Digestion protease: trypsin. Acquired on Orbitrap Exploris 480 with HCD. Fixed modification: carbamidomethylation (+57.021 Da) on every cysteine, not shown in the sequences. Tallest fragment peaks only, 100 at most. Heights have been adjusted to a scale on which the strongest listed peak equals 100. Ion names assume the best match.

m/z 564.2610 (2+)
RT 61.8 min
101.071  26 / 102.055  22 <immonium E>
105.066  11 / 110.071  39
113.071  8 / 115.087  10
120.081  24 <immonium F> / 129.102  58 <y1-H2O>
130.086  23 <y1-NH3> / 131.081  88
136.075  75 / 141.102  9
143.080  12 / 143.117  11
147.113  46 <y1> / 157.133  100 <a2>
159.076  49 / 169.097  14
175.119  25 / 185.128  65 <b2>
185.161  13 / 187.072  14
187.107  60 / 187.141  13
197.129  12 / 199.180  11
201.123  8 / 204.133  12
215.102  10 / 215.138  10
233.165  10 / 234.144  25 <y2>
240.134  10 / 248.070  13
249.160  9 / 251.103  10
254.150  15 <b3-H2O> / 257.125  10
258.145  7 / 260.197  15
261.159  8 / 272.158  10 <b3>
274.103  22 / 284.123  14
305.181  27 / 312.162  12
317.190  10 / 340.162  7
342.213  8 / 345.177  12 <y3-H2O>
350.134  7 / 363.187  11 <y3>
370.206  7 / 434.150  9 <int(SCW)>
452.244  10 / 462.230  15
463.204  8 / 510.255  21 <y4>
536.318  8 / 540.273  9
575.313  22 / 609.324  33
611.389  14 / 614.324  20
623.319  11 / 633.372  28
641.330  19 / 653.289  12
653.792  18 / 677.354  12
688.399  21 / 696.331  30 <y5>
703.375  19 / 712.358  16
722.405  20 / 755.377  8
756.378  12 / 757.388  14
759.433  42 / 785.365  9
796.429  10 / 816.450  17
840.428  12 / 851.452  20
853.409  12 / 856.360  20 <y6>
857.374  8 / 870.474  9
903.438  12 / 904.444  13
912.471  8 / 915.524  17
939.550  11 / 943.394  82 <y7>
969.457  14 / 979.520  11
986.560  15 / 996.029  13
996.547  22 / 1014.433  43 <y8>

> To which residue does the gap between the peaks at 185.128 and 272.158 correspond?
The spacing of 87.030 matches serine (S), whose residue mass is 87.032.

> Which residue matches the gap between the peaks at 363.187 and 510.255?
Peak-to-peak difference 147.068; matches phenylalanine (F), residue mass 147.068.

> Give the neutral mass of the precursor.
The value is 1126.507 Da, the product of (m/z − 1.00728) and 2.

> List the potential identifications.
LASCWFESK - 99%
Likely co-fragmented peptide: AAGGLAIIGTER (2+, m/z 564.82): 143.080 -> b2, 175.119 -> y1, 257.125 -> b4, 370.206 -> b5, 462.230 -> y4, 575.313 -> y5, 688.399 -> y6, 759.433 -> y7, 986.560 -> y10